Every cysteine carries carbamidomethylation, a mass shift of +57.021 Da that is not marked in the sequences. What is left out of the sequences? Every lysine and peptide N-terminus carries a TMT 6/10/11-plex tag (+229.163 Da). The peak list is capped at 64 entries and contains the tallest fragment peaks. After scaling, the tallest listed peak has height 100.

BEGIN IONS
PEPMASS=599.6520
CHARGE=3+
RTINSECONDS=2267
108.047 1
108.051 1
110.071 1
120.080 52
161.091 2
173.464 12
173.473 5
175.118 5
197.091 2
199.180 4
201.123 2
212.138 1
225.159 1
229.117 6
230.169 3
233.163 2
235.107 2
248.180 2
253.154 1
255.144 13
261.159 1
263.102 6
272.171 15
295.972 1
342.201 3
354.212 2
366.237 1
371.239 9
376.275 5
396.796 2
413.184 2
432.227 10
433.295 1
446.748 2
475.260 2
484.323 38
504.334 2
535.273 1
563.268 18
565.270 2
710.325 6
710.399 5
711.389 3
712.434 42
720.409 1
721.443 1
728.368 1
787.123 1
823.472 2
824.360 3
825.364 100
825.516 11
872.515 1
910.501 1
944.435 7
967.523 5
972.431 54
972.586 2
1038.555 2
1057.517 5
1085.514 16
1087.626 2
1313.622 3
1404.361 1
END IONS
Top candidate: SDMFDFLIDIVPR - almost certain
Monoisotopic mass: 1795.9381 Da; Explained intensity: 82%; Bond coverage: 9 of 12; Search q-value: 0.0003; Neutral mass: 1795.934 Da; Residues whose order the peaks leave open: S1-D2, F4-D5, I8-D9
Assignments: 175.118: y(1), 272.171: y(2), 371.239: y(3), 484.323: y(4), 712.434: y(6), 825.516: y(7), 972.586: y(8), 432.227: b(2), 563.268: b(3), 825.364: b(5), 972.431: b(6), 1085.514: b(7), 1313.622: b(9), 255.144: y(2)-NH3, 354.212: y(3)-NH3, 535.273: a(3), 944.435: a(6), 1057.517: a(7), 201.123: internal ID-CO, 229.117: internal ID, 233.163: internal FL-CO, 235.107: internal FD-CO, 261.159: internal FL, 263.102: internal FD, 342.201: internal LID, 120.080: F immonium, 230.169: whole tag
Likely co-fragmented peptide: WFFISGAAA [z=2] - 161.091: y(2), 823.472: b(4), 910.501: b(5), 967.523: b(6), 1038.555: b(7)

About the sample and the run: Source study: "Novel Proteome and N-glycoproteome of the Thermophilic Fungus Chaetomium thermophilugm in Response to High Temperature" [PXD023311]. Source species: Thermochaetoides thermophila. Sample conditions: strain: CGMCC 3.17990; material: mycelium; medium: CCM medium; time: 3 days growth; temperature: 30, 50 and 55 °C mixed in one TMT set; fraction: 13. Cleavage enzyme: trypsin. Setup: Q Exactive Plus, HCD.